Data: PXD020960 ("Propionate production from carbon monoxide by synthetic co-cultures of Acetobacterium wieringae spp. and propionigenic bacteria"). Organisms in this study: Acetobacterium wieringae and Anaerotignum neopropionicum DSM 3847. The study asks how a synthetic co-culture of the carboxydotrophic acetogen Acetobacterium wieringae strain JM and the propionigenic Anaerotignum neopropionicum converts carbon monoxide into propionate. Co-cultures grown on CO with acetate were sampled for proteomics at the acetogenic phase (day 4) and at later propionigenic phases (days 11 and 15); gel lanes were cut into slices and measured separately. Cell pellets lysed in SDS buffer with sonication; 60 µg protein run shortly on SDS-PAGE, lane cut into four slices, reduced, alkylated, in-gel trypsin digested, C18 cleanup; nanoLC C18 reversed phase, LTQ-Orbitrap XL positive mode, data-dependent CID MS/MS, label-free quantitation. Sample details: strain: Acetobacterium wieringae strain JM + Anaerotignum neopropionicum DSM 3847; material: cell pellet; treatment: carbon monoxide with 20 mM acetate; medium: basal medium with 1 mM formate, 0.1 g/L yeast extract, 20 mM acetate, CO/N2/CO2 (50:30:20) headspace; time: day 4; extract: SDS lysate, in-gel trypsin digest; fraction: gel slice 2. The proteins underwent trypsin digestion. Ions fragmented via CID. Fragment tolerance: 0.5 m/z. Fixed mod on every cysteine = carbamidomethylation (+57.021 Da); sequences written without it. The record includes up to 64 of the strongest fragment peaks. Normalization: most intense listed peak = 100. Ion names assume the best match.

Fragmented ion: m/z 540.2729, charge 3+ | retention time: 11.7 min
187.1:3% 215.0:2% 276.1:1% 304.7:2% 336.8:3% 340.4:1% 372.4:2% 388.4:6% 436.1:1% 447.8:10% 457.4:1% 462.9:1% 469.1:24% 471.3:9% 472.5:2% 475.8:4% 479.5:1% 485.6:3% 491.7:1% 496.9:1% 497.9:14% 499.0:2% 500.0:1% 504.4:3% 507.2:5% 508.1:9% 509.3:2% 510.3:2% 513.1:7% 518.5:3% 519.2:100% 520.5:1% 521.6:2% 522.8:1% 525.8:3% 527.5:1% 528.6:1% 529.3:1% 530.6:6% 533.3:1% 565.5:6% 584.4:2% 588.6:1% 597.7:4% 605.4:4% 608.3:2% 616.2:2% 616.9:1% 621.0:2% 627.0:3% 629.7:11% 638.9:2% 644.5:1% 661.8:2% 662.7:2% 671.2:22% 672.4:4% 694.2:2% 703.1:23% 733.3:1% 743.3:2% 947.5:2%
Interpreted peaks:
y4	388.4
y6	672.4
y6^2+	336.8
y7^2+	372.4
y10^2+	508.1
y11^2+	565.5
y12^2+	629.7
y13^2+	703.1
y13^3+	469.1
b5	605.4
a2	187.1
Matches: {"TIM(+15.99)KDTGLAHM(+15.99)GVGR": "confident"}
Modified residues: oxidation on M3 and oxidation on M11
Monoisotopic mass: 1617.7967 Da
Error: +0.1 ppm
Cleavages seen: 7 of 14
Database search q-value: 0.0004
From protein: Cell division protein FtsZ (ftsZ, A0A1F2PHG6)
Protein positions: 216-230
Protein's organism: Acetobacterium wieringae